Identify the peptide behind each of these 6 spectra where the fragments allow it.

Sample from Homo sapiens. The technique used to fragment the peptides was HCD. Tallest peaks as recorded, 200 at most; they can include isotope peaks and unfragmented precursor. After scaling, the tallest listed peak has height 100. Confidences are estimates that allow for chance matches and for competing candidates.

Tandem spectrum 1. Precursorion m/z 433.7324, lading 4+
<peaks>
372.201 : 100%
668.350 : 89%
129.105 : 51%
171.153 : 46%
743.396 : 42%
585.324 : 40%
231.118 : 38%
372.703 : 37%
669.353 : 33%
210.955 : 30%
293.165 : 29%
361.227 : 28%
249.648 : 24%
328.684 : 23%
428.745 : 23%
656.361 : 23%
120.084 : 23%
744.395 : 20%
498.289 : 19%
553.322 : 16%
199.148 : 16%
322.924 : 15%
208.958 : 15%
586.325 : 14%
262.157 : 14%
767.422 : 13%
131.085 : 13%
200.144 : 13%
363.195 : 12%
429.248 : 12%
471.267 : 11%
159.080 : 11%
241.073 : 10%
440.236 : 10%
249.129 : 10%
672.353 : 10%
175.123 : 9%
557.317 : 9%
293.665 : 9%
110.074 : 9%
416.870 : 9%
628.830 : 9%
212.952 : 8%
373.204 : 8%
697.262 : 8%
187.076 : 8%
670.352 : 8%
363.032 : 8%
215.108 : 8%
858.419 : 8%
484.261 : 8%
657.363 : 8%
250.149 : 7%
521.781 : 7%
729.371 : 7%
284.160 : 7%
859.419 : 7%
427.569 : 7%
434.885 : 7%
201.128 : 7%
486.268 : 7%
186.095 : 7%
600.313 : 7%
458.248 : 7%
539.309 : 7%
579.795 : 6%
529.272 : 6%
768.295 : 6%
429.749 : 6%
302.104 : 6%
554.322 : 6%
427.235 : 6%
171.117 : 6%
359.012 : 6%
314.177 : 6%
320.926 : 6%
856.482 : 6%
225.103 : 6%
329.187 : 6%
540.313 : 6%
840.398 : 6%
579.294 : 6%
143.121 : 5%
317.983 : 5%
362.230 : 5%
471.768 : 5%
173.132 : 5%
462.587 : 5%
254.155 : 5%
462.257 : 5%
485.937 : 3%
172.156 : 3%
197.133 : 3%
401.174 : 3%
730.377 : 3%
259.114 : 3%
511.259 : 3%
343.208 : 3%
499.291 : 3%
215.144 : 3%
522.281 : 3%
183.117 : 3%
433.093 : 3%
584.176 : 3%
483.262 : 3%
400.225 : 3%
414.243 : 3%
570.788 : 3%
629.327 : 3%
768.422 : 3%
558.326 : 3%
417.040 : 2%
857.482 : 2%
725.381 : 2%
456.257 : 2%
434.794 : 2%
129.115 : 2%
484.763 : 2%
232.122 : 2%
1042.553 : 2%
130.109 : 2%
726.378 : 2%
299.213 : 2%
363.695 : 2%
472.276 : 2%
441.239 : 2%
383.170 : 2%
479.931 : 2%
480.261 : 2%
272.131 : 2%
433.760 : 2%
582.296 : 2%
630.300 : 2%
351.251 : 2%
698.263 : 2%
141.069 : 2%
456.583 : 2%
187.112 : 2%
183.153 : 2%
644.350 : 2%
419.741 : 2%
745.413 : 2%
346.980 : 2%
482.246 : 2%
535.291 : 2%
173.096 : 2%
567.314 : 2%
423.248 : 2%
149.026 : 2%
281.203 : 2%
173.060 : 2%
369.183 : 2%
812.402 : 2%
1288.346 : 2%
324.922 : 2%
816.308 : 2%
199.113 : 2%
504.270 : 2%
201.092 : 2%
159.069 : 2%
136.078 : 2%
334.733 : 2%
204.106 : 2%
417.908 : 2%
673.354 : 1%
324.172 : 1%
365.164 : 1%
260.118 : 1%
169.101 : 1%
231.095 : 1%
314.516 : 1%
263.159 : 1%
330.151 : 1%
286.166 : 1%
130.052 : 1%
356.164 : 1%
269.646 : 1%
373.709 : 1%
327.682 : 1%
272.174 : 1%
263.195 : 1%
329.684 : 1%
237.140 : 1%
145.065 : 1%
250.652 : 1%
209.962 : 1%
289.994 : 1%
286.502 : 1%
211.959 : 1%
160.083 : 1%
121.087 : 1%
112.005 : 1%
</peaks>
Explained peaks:
| m/z | ion |
|---|---|
| 110.07 | imm. H |
| 129.12 | imm. R |
| 136.08 | imm. Y |
| 343.21 | y3-H2O |
| 363.20 | y7-H2O^2 |
| 363.70 | y7-H2O^2 iso1 |
| 484.26 | y9-H2O^2 |
| 484.76 | y9-H2O^2 iso1 |
| 486.27 | b9-H2O^2 |
| 725.38 | y7-H2O |
| 726.38 | y7-H2O iso1 |
| 858.42 | b8-H2O |
| 859.42 | b8-H2O iso1 |
Candidate peptides:
1) YIAKVDGEISASHVSR (tentative, 60%)

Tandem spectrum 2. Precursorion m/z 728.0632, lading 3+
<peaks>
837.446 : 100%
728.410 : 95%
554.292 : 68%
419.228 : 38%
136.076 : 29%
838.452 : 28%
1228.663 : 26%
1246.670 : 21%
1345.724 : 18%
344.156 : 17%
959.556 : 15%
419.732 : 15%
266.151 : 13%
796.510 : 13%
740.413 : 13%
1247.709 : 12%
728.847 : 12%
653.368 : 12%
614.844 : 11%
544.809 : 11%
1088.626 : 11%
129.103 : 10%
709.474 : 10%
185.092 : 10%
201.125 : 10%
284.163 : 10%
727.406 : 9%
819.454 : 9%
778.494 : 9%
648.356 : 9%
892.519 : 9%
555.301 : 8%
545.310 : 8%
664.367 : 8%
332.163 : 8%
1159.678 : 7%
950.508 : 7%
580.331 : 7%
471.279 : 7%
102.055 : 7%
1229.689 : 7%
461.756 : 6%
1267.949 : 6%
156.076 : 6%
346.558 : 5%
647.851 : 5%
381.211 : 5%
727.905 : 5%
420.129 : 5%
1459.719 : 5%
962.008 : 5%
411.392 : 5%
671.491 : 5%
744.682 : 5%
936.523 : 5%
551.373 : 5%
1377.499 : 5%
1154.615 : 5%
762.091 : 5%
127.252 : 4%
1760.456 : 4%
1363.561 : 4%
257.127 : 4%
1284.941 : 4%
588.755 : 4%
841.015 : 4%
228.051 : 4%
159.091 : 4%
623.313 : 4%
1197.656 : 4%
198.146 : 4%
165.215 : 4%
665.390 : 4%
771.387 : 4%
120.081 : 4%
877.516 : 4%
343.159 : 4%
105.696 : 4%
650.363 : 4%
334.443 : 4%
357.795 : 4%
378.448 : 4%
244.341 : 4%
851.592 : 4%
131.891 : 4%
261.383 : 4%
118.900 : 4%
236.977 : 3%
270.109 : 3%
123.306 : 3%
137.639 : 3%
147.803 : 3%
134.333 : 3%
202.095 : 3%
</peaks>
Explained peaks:
| m/z | ion |
|---|---|
| 102.06 | imm. E |
| 136.08 | imm. Y |
| 156.08 | y1 |
| 185.09 | int(PS) |
| 201.13 | int(IS) |
| 257.13 | y2 |
| 266.15 | b3-NH3 |
| 284.16 | int(SVP) |
| 344.16 | y3 |
| 381.21 | int(PSVP) |
| 419.23 | y8^2 |
| 419.73 | y8^2 iso1 |
| 471.28 | b9-H2O^2 |
| 544.81 | b10^2 |
| 545.31 | b10^2 iso1 |
| 554.29 | y5 |
| 555.30 | y5 iso1 |
| 580.33 | b11^2 |
| 614.84 | b12-H2O^2 |
| 653.37 | y6 |
| 664.37 | b13-H2O^2 |
| 709.47 | b7 |
| 778.49 | b8-H2O |
| 837.45 | y8 |
| 838.45 | y8 iso1 |
| 936.52 | y9 |
| 950.51 | y18^2 |
| 959.56 | b9 |
| 1228.66 | b12-H2O |
| 1246.67 | b12 |
| 1345.72 | b13 |
Candidate peptides:
1) KPGISLLSYEASVPSVPISTH (firm, 99%)
Error: -0.2 ppm | Share of listed intensity explained: 56% | Protein match: Thyroglobulin (TG, P01266)

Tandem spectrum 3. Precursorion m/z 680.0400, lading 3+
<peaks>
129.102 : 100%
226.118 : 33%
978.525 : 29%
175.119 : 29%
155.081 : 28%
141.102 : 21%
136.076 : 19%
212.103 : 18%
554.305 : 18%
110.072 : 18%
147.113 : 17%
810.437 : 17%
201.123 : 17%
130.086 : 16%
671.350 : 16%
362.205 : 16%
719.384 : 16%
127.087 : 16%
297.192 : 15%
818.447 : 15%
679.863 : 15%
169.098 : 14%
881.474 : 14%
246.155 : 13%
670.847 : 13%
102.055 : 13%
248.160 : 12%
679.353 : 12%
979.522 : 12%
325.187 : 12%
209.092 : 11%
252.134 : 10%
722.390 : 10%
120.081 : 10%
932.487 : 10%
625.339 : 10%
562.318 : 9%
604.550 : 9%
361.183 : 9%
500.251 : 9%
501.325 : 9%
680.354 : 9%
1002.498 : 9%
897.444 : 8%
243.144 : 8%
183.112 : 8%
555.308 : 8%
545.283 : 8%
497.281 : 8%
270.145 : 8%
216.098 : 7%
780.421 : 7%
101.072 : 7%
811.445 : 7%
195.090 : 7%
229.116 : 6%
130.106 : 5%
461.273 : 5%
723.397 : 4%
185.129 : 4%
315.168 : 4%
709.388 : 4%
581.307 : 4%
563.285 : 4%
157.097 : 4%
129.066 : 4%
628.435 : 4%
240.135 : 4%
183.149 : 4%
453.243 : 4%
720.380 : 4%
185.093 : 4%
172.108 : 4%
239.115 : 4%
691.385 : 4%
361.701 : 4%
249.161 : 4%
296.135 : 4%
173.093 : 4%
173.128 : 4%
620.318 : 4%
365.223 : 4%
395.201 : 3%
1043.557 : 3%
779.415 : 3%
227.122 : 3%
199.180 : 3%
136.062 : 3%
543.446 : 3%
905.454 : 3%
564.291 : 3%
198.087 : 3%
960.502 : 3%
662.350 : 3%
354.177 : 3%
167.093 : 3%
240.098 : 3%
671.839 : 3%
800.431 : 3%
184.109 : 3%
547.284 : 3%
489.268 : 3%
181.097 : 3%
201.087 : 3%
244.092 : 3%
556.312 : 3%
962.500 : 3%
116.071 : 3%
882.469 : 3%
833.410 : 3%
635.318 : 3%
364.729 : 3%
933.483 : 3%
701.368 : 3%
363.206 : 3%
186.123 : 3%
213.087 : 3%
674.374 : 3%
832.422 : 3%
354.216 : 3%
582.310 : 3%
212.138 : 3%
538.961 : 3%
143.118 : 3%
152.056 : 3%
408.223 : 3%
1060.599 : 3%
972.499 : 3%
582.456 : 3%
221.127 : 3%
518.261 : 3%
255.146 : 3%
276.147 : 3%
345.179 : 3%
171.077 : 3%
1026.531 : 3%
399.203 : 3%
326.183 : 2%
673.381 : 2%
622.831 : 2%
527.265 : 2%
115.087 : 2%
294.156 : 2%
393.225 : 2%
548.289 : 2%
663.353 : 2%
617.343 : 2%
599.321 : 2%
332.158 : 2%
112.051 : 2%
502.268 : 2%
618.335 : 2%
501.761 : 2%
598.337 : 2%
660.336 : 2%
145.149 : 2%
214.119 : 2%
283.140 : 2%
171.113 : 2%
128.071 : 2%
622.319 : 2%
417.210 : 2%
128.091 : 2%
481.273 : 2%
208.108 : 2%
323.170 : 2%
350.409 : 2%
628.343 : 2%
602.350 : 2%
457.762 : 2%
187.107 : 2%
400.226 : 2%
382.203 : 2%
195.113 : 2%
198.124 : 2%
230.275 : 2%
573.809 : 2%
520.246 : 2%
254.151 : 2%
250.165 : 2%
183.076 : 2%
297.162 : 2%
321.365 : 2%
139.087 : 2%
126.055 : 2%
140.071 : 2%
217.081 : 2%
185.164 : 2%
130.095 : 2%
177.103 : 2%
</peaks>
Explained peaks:
| m/z | ion |
|---|---|
| 110.07 | imm. H |
| 116.07 | y2-NH3^2 |
| 120.08 | imm. F |
| 127.09 | a2 |
| 128.09 | a2 iso1 |
| 129.10 | y1-H2O |
| 130.09 | y1-NH3 |
| 130.11 | y1-H2O iso1 |
| 147.11 | y1 |
| 155.08 | b2 |
| 173.09 | y3-NH3^2 |
| 184.11 | a3 |
| 212.10 | b3 |
| 248.16 | y2 |
| 249.16 | y2 iso1 |
| 252.13 | int(PAT-H2O) |
| 270.15 | int(PAT) |
| 294.16 | int(HGV) |
| 296.14 | int(THG) |
| 297.19 | a4 |
| 315.17 | int(TVN) |
| 325.19 | b4 |
| 345.18 | y3-NH3 |
| 362.21 | y3 |
| 363.21 | y3 iso1 |
| 393.23 | int(HGVV) |
| 395.20 | int(THGV) |
| 408.22 | b5-H2O |
| 417.21 | int(PATF) |
| 461.27 | y4 |
| 518.26 | int(PATFT) |
| 545.28 | b6-H2O |
| 562.32 | y5 |
| 620.32 | b7 |
| 691.39 | y6-H2O |
| 701.37 | b8-H2O |
| 709.39 | y6 |
| 719.38 | b8 |
| 780.42 | b16-H2O^2 |
| 810.44 | y7 |
| 811.45 | y7 iso1 |
| 818.45 | b9 |
| 881.47 | y8 |
| 932.49 | b10 |
| 933.48 | b10 iso1 |
| 978.53 | y9 |
| 979.52 | y9 iso1 |
| 1043.56 | b11-NH3 |
| 1060.60 | b11 |
Candidate peptides:
1) GPGLTHGVVNKPATFTVNTK (firm, 99%)
Error: -1.3 ppm | Share of listed intensity explained: 43% | Protein match: Filamin-A (FLNA, P21333)

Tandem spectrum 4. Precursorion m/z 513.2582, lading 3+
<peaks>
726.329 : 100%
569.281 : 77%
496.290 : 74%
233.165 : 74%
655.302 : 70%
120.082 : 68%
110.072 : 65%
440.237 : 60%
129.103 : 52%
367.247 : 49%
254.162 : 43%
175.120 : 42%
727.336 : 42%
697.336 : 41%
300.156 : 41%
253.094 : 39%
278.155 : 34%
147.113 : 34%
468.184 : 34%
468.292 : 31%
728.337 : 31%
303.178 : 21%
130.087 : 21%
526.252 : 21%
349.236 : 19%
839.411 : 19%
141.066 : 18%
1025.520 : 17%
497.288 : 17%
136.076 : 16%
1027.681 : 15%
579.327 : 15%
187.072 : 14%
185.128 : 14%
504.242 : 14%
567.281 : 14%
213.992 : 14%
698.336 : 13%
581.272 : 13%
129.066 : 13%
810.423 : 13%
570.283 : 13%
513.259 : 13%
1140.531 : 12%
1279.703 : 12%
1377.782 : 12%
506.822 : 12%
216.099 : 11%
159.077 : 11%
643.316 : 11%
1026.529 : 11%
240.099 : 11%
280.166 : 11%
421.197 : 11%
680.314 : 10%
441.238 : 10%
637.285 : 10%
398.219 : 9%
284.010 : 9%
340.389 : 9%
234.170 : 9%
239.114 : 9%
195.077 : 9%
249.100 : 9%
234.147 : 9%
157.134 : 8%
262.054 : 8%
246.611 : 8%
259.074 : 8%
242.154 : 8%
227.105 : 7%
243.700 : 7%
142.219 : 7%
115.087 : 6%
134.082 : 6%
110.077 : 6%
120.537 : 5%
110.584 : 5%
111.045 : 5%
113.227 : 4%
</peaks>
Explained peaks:
| m/z | ion |
|---|---|
| 110.07 | imm. H |
| 120.08 | imm. F |
| 175.12 | y1 |
| 233.17 | a2 |
| 234.17 | a2 iso1 |
| 303.18 | y2 |
| 398.22 | b3 |
| 440.24 | y3 |
| 441.24 | y3 iso1 |
| 468.18 | int(HDSQ) |
| 513.26 | parent^3 |
| 569.28 | y4 |
| 570.28 | y4 iso1 |
| 680.31 | y5-NH3 |
| 697.34 | y5 |
| 698.34 | y5 iso1 |
| 810.42 | y6 |
| 1025.52 | y8 |
| 1026.53 | y8 iso1 |
| 1140.53 | y9 |
Candidate peptides:
1) FIHDSQLQEHQR (firm, 99%)
Error: +6.1 ppm | Share of listed intensity explained: 35%

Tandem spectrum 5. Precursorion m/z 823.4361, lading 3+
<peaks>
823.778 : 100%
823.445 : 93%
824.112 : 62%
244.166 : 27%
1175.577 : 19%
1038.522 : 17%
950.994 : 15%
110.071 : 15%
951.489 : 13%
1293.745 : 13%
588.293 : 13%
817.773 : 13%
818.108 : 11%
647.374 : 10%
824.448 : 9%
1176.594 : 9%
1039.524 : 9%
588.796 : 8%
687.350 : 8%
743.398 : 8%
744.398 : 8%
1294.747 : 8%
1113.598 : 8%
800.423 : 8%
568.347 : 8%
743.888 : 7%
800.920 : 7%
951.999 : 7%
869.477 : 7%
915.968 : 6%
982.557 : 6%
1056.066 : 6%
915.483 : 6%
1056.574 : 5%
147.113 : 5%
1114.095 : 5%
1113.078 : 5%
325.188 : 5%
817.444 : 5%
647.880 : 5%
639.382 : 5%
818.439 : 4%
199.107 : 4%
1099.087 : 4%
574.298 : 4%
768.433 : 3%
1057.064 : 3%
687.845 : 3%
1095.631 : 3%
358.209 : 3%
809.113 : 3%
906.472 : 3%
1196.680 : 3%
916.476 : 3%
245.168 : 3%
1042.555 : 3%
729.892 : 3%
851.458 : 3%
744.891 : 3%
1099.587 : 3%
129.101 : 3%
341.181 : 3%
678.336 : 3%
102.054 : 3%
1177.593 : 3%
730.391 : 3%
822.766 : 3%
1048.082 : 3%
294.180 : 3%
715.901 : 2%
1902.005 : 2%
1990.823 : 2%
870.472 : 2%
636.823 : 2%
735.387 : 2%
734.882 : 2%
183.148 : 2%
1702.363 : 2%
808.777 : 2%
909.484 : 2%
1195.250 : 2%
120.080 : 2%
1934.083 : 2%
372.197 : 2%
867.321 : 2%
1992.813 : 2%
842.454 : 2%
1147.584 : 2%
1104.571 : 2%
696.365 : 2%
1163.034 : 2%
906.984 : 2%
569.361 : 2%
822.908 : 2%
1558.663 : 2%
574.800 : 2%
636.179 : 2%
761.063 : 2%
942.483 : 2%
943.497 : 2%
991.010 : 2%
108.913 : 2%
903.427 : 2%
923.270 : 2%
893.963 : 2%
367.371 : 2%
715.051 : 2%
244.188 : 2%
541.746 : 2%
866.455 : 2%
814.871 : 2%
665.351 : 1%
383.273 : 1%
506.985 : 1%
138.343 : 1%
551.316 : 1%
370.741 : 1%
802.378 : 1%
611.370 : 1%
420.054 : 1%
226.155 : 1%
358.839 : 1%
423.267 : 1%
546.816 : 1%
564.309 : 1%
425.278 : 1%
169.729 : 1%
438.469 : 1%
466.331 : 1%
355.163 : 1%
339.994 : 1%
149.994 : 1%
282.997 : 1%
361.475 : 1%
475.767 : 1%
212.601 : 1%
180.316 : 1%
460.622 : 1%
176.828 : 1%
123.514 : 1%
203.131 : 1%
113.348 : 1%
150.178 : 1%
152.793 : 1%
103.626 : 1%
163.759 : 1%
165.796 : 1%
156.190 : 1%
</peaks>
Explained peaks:
| m/z | ion |
|---|---|
| 102.05 | imm. E |
| 110.07 | imm. H |
| 129.10 | y1-H2O |
| 147.11 | y1 |
| 199.11 | int(PT) |
| 226.16 | y2-H2O |
| 244.17 | y2 |
| 245.17 | y2 iso1 |
| 325.19 | int(PLN) |
| 341.18 | y3-NH3 |
| 358.21 | y3 |
| 425.28 | int(PTLL) |
| 551.32 | y5-NH3 |
| 568.35 | y5 |
| 588.29 | b10^2 |
| 588.80 | b10^2 iso1 |
| 636.82 | b11^2 |
| 639.38 | y6 |
| 647.37 | y12^2 |
| 647.88 | y12^2 iso1 |
| 678.34 | b12-H2O^2 |
| 687.35 | b12^2 |
| 715.90 | y13^2 |
| 734.88 | b13-H2O^2 |
| 735.39 | b13-NH3^2 |
| 743.89 | b13^2 |
| 768.43 | y7 |
| 800.42 | b14^2 |
| 800.92 | b14^2 iso1 |
| 817.44 | parent-H2O^3 |
| 817.77 | parent-NH3^3 |
| 818.11 | parent-NH3^3 iso1 |
| 818.44 | parent-NH3^3 iso2 |
| 823.45 | parent^3 |
| 823.78 | parent^3 iso1 |
| 824.11 | parent^3 iso2 |
| 824.45 | parent^3 iso3 |
| 842.45 | b15-NH3^2 |
| 851.46 | y8-H2O |
| 869.48 | y8 |
| 906.47 | b16-H2O^2 |
| 909.48 | b8 |
| 915.48 | b16^2 |
| 942.48 | b17-NH3^2 |
| 950.99 | b17^2 |
| 951.49 | b17^2 iso1 |
| 982.56 | y9 |
| 991.01 | b18-NH3^2 |
| 1038.52 | b9 |
| 1039.52 | b9 iso1 |
| 1048.08 | y19-NH3^2 |
| 1056.07 | b19^2 |
| 1056.57 | b19^2 iso1 |
| 1095.63 | y10 |
| 1104.57 | b20-NH3^2 |
| 1113.08 | b20^2 |
| 1147.58 | a10 |
| 1175.58 | b10 |
| 1196.68 | y11 |
| 1293.75 | y12 |
| 1294.75 | y12 iso1 |
Candidate peptides:
1) NELRVAPEEHPTLLTEAPLNPK (good, 90%)
Error: -8.3 ppm | Share of listed intensity explained: 76%

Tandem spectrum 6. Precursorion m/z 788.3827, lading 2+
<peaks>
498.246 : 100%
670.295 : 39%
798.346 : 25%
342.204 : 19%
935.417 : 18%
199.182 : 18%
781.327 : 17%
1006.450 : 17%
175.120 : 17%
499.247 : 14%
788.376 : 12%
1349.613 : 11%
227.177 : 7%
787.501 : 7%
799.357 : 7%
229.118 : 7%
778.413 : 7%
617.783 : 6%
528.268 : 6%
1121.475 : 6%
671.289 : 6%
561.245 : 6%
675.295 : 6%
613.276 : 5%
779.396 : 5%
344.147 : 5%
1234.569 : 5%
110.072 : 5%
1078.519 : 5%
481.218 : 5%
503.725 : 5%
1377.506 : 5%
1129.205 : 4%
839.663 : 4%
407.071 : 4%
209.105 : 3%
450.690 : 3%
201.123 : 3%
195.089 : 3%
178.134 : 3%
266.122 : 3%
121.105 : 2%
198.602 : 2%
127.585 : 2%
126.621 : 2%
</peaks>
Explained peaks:
| m/z | ion |
|---|---|
| 110.07 | imm. H |
| 175.12 | y1 |
| 195.09 | int(GH) |
| 199.18 | a2 |
| 201.12 | int(ID-CO) |
| 209.11 | int(AH) |
| 227.18 | b2 |
| 229.12 | int(ID) |
| 342.20 | b3 |
| 344.15 | int(DLD) |
| 481.22 | y4-NH3 |
| 498.25 | y4 |
| 499.25 | y4 iso1 |
| 503.73 | y9^2 |
| 561.25 | y10^2 |
| 613.28 | y5 |
| 617.78 | y11^2 |
| 670.30 | y6 |
| 675.30 | y12^2 |
| 778.41 | b7 |
| 781.33 | y7-NH3 |
| 798.35 | y7 |
| 935.42 | y8 |
| 1006.45 | y9 |
| 1078.52 | b10 |
| 1121.48 | y10 |
| 1234.57 | y11 |
| 1349.61 | y12 |
Candidate peptides:
1) IIDLDAHQGN[Deamidated]GHER (firm, 99%)
Error: +4.5 ppm | Share of listed intensity explained: 83% | Protein match: Histone deacetylase 11 (HDAC11, Q96DB2)